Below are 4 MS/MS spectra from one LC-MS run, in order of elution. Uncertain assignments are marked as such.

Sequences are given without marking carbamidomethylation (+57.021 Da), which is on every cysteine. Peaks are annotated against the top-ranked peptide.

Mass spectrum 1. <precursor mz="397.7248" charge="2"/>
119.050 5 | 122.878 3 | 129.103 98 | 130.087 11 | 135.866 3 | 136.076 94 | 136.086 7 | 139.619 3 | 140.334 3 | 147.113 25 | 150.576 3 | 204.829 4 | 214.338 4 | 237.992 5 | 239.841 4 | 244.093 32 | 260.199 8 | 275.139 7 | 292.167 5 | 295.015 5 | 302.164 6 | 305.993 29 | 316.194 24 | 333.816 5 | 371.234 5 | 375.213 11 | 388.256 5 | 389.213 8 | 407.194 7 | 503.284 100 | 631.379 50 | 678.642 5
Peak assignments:
129.103	y1-H2O
130.087	y1-NH3
136.076	imm Y
147.113	y1
244.093	internal DQ
260.199	y2
275.139	b2-NH3
292.167	b2
316.194	y5 2+
371.234	y3-NH3
388.256	y3
389.213	precursor-NH3 2+
407.194	b3
503.284	y4
631.379	y5
Putative peptide: YKDQIK - 0.98
PTMs: none; Observed mass: 793.435 Da

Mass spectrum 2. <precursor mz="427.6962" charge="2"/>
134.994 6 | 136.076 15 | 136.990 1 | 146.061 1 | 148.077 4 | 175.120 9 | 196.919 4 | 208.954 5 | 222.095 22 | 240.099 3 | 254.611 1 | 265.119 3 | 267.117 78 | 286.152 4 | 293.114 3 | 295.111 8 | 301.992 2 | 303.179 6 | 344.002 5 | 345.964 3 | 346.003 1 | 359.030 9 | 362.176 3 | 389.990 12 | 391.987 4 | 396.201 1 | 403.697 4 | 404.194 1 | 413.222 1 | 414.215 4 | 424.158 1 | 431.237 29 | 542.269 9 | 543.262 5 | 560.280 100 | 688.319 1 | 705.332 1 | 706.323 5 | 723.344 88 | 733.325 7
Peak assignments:
136.076	imm Y
175.120	y1
265.119	internal YE-CO
267.117	a2
286.152	y2-NH3
293.114	internal YE
295.111	b2
303.179	y2
362.176	y5 2+
414.215	y3-NH3
424.158	b3
431.237	y3
542.269	y4-H2O
560.280	y4
705.332	y5-H2O
706.323	y5-NH3
723.344	y5
Putative peptide: MYEQQR - 0.99
PTMs: none; From protein: Charged multivesicular body protein 5 (CHMP5, Q9NZZ3); Species: Homo sapiens; Observed mass: 853.378 Da

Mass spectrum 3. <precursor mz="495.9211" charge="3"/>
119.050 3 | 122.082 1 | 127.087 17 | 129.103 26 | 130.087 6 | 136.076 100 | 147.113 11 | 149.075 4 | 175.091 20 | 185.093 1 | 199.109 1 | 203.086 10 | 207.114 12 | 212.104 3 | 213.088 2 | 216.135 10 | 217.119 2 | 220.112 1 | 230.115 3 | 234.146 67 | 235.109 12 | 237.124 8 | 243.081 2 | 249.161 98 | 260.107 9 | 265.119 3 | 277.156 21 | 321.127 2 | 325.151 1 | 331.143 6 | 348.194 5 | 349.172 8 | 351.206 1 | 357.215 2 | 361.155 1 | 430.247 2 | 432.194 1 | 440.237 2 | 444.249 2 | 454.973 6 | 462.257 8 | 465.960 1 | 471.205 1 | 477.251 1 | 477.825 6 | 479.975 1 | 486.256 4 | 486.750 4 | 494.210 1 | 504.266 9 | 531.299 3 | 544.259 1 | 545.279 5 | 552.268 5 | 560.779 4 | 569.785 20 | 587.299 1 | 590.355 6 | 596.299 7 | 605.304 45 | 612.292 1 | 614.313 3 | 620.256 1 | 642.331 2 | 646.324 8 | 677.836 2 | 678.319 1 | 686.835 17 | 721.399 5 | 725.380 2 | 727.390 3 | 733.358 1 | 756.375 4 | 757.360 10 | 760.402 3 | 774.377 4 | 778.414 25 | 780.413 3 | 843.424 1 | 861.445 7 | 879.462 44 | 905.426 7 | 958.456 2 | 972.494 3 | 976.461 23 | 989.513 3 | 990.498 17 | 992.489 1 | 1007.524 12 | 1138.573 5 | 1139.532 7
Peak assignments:
129.103	y1-H2O
130.087	y1-NH3
136.076	imm Y
147.113	y1
175.091	y3 2+
203.086	internal AM
207.114	internal YA-CO
212.104	internal QT-H2O
216.135	y2-H2O
217.119	y2-NH3
230.115	internal QT
234.146	y2
235.109	internal YA
249.161	a2
260.107	internal MQ
277.156	b2
331.143	internal AMQ
348.194	b3
349.172	y3
357.215	internal KID
361.155	internal MQT
430.247	internal GMKI
432.194	internal AMQT
440.237	y8 2+
444.249	y4-H2O
462.257	y4
494.210	internal YAMQ
504.266	y9 2+
560.779	b10-NH3 2+
569.785	y10 2+
590.355	y5
596.299	y11-H2O 2+
605.304	y11 2+
677.836	y12-H2O 2+
678.319	y12-NH3 2+
686.835	y12 2+
721.399	y6
760.402	y7-H2O
778.414	y7
861.445	y8-H2O
879.462	y8
989.513	y9-H2O
990.498	y9-NH3
1007.524	y9
1138.573	y10
Putative peptide: LYAMQTGMKIDSK - 0.99
PTMs: none; From protein: Vacuolar protein sorting-associated protein VTA1 homolog (VTA1, Q9NP79); Species: Homo sapiens; Observed mass: 1484.741 Da

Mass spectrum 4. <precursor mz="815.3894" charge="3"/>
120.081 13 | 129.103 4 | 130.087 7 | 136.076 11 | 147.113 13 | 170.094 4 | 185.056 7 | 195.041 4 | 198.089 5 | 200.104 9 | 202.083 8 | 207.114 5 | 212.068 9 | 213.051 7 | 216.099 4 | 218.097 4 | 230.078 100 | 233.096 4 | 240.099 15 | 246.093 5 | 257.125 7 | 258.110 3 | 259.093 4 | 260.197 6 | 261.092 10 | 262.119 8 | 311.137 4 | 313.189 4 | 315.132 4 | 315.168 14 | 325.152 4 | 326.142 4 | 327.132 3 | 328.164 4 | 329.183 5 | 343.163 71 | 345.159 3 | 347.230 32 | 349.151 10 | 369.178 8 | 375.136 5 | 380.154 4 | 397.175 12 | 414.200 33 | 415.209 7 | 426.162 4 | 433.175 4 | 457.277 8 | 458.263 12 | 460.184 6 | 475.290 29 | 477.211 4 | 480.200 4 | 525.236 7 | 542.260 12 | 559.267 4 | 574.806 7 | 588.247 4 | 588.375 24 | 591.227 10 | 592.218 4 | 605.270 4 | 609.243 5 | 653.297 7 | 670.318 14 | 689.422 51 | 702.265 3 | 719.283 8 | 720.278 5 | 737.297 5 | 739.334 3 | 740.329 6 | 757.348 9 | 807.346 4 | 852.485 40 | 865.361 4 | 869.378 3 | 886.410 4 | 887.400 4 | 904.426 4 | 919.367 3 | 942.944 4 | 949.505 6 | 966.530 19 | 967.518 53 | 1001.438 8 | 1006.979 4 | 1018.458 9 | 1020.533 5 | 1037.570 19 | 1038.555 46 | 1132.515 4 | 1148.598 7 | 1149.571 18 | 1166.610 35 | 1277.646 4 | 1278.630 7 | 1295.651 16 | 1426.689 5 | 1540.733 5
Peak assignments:
120.081	imm F
129.103	y1-H2O
130.087	y1-NH3
136.076	imm Y
147.113	y1
198.089	internal QS-H2O
200.104	internal AQ
202.083	a2
212.068	b2-H2O
213.051	b2-NH3
216.099	internal QS
218.097	internal NM-CO
230.078	b2
233.096	internal ME-CO
246.093	internal NM
257.125	internal QQ
259.093	internal EQ(deam)
260.197	y2
261.092	internal ME
262.119	internal FN
313.189	internal LAQ
315.132	internal Q(deam)AN
315.168	a3
325.152	b3-H2O
328.164	internal AQQ
329.183	internal IQS
343.163	b3
347.230	y3
349.151	internal SFN
375.136	internal NME
397.175	b4-NH3
414.200	b4
457.277	y4-H2O
458.263	y4-NH3
475.290	y4
477.211	internal QSFN
525.236	b5-NH3
542.260	b5
574.806	y10-H2O 2+
588.375	y5
653.297	b6-NH3
670.318	b6
689.422	y6
739.334	b7-H2O
740.329	b7-NH3
757.348	b7
852.485	y7
886.410	b8-H2O
887.400	b8-NH3
904.426	b8
942.944	y16-H2O 2+
949.505	y8-NH3
966.530	y8
1001.438	b9-NH3
1006.979	y17-H2O 2+
1018.458	b9
1020.533	y9-NH3
1037.570	y9
1148.598	y10-H2O
1166.610	y10
1277.646	y11-H2O
1278.630	y11-NH3
1295.651	y11
1426.689	y12
1540.733	y13
Putative peptide: DNLAQQSFNMEQ(deam)ANYTIQSLK - 0.70; or DNLAQQSFNMEQAN(deam)YTIQSLK - 0.30
From protein: Charged multivesicular body protein 5 (CHMP5, Q9NZZ3); Species: Homo sapiens; Observed mass: 2443.146 Da

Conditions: In terms of species, the sample is from Homo sapiens. Digestion: trypsin. Ions fragmented via HCD.